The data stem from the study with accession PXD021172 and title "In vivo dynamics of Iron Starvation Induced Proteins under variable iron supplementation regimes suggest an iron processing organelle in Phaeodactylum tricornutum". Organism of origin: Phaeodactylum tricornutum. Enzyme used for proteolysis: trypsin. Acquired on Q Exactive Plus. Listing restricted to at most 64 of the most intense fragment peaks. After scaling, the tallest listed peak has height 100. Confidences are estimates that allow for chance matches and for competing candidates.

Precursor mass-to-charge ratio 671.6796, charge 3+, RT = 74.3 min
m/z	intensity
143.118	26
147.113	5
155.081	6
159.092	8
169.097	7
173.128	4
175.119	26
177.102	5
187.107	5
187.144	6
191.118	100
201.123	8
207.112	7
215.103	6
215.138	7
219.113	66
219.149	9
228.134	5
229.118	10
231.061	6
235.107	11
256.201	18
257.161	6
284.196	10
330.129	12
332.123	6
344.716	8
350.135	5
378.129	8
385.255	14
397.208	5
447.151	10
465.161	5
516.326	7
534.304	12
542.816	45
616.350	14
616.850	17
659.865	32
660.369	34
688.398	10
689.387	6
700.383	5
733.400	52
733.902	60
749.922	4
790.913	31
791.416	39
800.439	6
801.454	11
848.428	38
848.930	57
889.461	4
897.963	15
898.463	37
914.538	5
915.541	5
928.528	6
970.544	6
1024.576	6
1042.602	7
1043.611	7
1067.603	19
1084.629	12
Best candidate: AFVDDFSFPGIEFRPLR (99%)
Calculated monoisotopic mass: 2012.0156 Da; Precursor mass error: +0.7 ppm; Explained intensity: 75%; Source protein: SnoaL-like domain-containing protein (PTTT1_LOCUS38016, A0A8J9X7L3); Residues: 282-298; Species: Phaeodactylum tricornutum; Order not fixed by the main ion series: A1-F2, P9-E12, F13-R14, P15-L16
Labelled peaks: 155.08 -> internal PG | 175.12 -> y1+ | 187.11 -> internal VD-CO | 191.12 -> a2+ | 207.11 -> internal FS-CO | 215.10 -> internal VD | 219.11 -> b2+ | 231.06 -> internal DD | 235.11 -> internal FS | 330.13 -> internal VDD | 332.12 -> internal DFS-H2O | 344.72 -> y5++ | 350.14 -> internal DFS | 378.13 -> internal DDF | 385.26 -> y3+ | 397.21 -> internal PGIE | 465.16 -> internal DDFS | 534.30 -> y9-NH3++ | 542.82 -> y9++ | 616.35 -> y10++ | 616.85 -> y10++ 13C | 659.87 -> y11++ | 660.37 -> y11++ 13C | 733.40 -> y12++ | 733.90 -> y12++ 13C | 790.91 -> y13++ | 791.42 -> y13++ 13C | 800.44 -> y6-NH3+ | 848.43 -> y14++ | 848.93 -> y14++ 13C | 897.96 -> y15++ | 970.54 -> y8-NH3+ | 1067.60 -> y9-NH3+ | 1084.63 -> y9+